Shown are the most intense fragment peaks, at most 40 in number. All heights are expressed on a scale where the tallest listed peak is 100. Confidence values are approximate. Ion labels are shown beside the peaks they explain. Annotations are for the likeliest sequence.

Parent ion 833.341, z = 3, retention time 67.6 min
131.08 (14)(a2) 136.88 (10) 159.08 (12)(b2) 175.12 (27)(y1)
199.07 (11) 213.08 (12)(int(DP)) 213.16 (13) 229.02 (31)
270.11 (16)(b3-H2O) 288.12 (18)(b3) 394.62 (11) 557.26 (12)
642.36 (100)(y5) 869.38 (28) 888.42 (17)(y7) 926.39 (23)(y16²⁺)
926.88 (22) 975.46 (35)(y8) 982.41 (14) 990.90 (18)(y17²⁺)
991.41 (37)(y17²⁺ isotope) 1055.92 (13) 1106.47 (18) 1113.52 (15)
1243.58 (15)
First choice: ASETEEN(+0.98)GSDSFMHSMDPQLER [40%]; alternatively something unlisted [60%]
Observed mass: 2497.001 Da

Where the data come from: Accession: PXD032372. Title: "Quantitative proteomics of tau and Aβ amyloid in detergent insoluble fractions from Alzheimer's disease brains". The sample was taken from Homo sapiens. Sample details: material: frontal cortex; clinical group: Alzheimer's disease. Proteolysis was carried out with trypsin. Spectra from Orbitrap Eclipse, fragmentation method HCD.